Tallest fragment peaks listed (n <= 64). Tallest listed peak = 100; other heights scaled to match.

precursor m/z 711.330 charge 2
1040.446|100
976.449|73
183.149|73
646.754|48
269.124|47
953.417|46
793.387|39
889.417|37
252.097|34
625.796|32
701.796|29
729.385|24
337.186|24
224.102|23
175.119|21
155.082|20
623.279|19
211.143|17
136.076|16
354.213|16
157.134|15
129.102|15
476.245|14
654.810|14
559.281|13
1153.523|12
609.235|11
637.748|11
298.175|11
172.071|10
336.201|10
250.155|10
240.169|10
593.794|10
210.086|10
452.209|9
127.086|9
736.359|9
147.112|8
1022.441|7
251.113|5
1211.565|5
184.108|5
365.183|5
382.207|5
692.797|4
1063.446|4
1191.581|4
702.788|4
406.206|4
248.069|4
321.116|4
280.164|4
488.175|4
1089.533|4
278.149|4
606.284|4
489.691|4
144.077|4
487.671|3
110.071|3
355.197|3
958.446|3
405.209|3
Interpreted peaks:
175.119	y1 +R
405.209	y3 +TE
476.245	y4 +A
623.279	y5 +M[Oxidation]
736.359	y6 +I
793.387	y7 +G
953.417	y8 +C[Carbamidomethyl]
1040.446	y9 +S
1153.523	y10 +I
625.796	y11²⁺ +P
172.071	b2 +NG
269.124	b3 +P
382.207	b4 +I
559.281	y5-CH4SO
729.385	y7-CH4SO
889.417	y8-CH4SO
976.449	y9-CH4SO
1022.441	y9-H2O
1089.533	y10-CH4SO
593.794	y11-CH4SO²⁺
251.113	b3-H2O
252.097	b3-NH3
365.183	b4-NH3
452.209	b5-NH3
144.077	a2
354.213	a4
127.086	internal GP-CO
155.082	internal GP
183.149	internal PI-CO
211.143	internal PI
248.069	internal SC[Carbamidomethyl]
280.164	internal PIS-H2O
298.175	internal PIS
355.197	internal GPIS
Top hit: NGPISC[Carbamidomethyl]GIM[Oxidation]ATER
Posterior probability: 99%
Next best: none close
Share of listed intensity explained: 70%
Bonds covered: 10 of 12
Protein: Cathepsin Z (CTSZ, Q9UBR2)
Observed mass: 1420.645 Da
Order not fixed by the main ion series: N1-G2, T11-E12

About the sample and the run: Sample: Homo sapiens. Conditions of this sample: material: urine; clinical group: healthy; extract: protein fraction (ultrafiltration retentate, digested); fraction: fraction 3-5; method: LC-MS/MS, Q Exactive. Fragmentation used: HCD.